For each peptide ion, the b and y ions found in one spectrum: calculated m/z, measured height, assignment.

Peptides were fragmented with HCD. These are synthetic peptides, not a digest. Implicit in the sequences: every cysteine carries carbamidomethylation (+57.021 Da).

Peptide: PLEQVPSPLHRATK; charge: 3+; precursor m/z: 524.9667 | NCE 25
211.144	25% <b(2)+>
340.187	15% <b(3)+>
411.751	25% <y(7)++>
468.245	15% <b(4)+>
503.793	50% <y(9)++>
553.327	15% <y(10)++>
567.314	25% <b(5)+>
612.358	15% <y(5)+>
617.357	20% <y(11)++>
681.878	100% <y(12)++>
738.420	45% <y(13)++>
751.398	5% <b(7)+>
822.494	10% <y(7)+>
1006.579	15% <y(9)+>

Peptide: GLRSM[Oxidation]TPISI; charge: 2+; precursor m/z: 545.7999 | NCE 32
132.102	32% <y(1)+>
219.134	100% <y(2)+>
327.214	4% <b(3)+>
331.668	8% <b(6)++>
380.195	27% <b(7)++>
429.271	8% <y(4)+>
436.737	4% <b(8)++>
480.253	9% <b(9)++>
561.281	9% <b(5)+>
662.329	78% <b(6)+>
759.382	3% <b(7)+>
872.466	79% <b(8)+>
959.498	19% <b(9)+>

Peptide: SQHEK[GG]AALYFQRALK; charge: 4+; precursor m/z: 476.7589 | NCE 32
147.113	35% <y(1)+>
216.098	23% <b(2)+>
260.197	9% <y(2)+>
353.157	23% <b(3)+>
362.672	8% <b(5)++>
381.735	31% <y(6)++>
398.191	7% <b(6)++>
433.709	10% <b(7)++>
463.266	100% <y(7)++>
482.199	20% <b(4)+>
487.335	17% <y(4)+>
490.251	6% <b(8)++>
519.808	80% <y(8)++>
555.327	75% <y(9)++>
563.646	18% <y(13)+++>
590.846	57% <y(10)++>
615.394	46% <y(5)+>
724.337	8% <b(5)+>
762.462	98% <y(6)+>
795.374	7% <b(6)+>
866.411	9% <b(7)+>
925.525	78% <y(7)+>
1038.609	10% <y(8)+>
1180.684	6% <y(10)+>

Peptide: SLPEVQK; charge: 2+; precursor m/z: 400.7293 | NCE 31
147.113	6% <y(1)+>
201.123	19% <b(2)+>
275.171	12% <y(2)+>
300.671	82% <y(5)++>
374.240	24% <y(3)+>
503.282	17% <y(4)+>
600.335	100% <y(5)+>

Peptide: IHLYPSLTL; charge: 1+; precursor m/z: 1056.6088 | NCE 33
233.150	3% <y(2)+>
251.150	66% <b(2)+>
364.234	100% <b(3)+>
527.298	15% <b(4)+>
530.318	16% <y(5)+>
693.382	11% <y(6)+>
711.382	3% <b(6)+>
806.466	1% <y(7)+>
824.466	2% <b(7)+>
925.514	2% <b(8)+>
943.525	3% <y(8)+>

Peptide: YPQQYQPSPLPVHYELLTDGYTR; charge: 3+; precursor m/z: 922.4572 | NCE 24
389.182	9% <b(3)+>
496.251	36% <y(4)+>
517.241	27% <b(4)+>
680.304	18% <b(5)+>
684.333	45% <y(11)++>
712.326	27% <y(6)+>
768.386	36% <b(13)++>
782.394	55% <y(13)++>
808.362	45% <b(6)+>
825.410	18% <y(7)+>
849.917	18% <b(14)++>
887.462	27% <y(15)++>
914.439	18% <b(15)++>
938.494	18% <y(8)+>
970.981	18% <b(16)++>
979.505	100% <y(17)++>
1067.537	18% <y(9)+>
1125.066	27% <y(19)++>
1202.584	18% <b(10)+>
1230.600	27% <y(10)+>
1253.124	9% <y(21)++>

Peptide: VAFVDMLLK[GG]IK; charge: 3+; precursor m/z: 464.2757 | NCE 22
147.113	10% <y(1)+>
171.113	28% <b(2)+>
251.671	2% <y(3)++>
260.197	21% <y(2)+>
308.213	16% <y(4)++>
318.181	8% <b(3)+>
364.755	8% <y(5)++>
417.250	2% <b(4)+>
430.275	3% <y(6)++>
487.789	4% <y(7)++>
502.335	69% <y(3)+>
532.277	23% <b(5)+>
537.323	10% <y(8)++>
610.857	57% <y(9)++>
615.419	100% <y(4)+>
646.376	25% <y(10)++>
663.317	46% <b(6)+>
728.503	22% <y(5)+>
776.401	24% <b(7)+>
859.543	7% <y(6)+>
889.485	3% <b(8)+>
974.570	26% <y(7)+>
1073.639	4% <y(8)+>
1131.623	1% <b(9)+>
1220.707	1% <y(9)+>